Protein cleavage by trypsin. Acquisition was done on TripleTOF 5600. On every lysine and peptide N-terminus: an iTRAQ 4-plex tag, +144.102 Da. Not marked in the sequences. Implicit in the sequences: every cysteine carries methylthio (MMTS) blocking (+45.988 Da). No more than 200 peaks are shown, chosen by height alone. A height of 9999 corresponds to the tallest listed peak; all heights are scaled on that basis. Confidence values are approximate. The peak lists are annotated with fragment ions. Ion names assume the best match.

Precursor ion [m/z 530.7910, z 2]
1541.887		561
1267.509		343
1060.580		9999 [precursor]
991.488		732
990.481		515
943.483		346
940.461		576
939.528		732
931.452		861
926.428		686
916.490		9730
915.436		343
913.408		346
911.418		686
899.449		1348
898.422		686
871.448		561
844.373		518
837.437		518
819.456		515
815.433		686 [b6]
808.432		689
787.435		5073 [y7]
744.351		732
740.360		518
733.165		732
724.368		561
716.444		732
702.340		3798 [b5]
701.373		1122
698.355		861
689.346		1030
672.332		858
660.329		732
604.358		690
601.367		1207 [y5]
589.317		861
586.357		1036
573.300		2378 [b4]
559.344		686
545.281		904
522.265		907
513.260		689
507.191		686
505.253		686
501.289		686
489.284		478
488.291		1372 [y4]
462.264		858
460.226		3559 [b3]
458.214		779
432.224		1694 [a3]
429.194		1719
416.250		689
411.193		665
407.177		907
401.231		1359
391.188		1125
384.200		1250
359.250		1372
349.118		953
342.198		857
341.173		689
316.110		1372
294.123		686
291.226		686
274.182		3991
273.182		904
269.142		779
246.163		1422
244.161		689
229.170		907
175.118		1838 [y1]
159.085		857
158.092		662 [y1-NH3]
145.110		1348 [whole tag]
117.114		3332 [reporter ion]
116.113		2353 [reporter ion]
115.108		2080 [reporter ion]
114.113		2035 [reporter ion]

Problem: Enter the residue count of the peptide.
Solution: It has 8 residues.

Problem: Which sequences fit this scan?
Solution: EGEIEIAR
Certainty: secure, 99%

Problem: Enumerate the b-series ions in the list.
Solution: b3, b4, b5 and b6.

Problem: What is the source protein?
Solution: RNA polymerase sigma factor RpoD (rpoD, A0A2W1KEA3), residues 126 to 133.

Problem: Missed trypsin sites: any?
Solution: There are none.

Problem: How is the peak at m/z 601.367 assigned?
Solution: m/z 601.367, ion y5, the last 5 residues (IEIAR), charge 1+.